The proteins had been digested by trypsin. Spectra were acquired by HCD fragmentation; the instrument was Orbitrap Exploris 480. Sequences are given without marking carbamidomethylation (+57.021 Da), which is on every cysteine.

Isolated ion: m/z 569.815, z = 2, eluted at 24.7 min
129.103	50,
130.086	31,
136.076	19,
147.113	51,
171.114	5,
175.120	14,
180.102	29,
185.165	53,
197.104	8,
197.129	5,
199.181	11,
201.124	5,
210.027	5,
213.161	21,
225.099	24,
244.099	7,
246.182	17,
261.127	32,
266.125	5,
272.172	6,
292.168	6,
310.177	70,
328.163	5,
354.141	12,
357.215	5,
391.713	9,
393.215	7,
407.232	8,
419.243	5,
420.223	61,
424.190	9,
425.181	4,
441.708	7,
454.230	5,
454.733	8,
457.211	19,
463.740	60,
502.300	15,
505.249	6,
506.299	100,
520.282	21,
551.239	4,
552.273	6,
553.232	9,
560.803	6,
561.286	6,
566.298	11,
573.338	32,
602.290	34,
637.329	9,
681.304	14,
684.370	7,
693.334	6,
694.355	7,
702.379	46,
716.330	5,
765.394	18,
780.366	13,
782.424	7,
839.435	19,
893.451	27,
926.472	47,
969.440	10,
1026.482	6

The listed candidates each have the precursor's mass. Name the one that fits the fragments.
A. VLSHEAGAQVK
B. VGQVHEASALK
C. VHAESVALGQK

A (VLSHEAGAQVK). Count the b and y ions that match: 16 for A, 2 for B and 3 for C.

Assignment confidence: 0.99
Peaks accounted for: 420.223 y_8²⁺ | 463.740 y_9²⁺ | 185.165 a_2 | 147.113 y_1 | 129.103 y_1-H2O | 926.472 y_9 | 702.379 y_7 | 573.338 y_6 | 130.086 y_1-NH3 | 893.451 b_9 | 225.099 internal SH | 213.161 b_2 | 520.282 y_10²⁺ | 839.435 y_8 | 765.394 b_8 | 246.182 y_2 | 502.300 y_5 | 354.141 internal SHE | 566.298 b_5 | 637.329 b_6 | 454.733 y_9-H2O²⁺ | 197.104 internal SH-CO | 694.355 b_7 | 684.370 y_7-H2O | 328.163 internal AGAQ | 357.215 y_3-NH3 | 419.243 b_4-H2O | 201.124 internal LS | 425.181 internal SHEA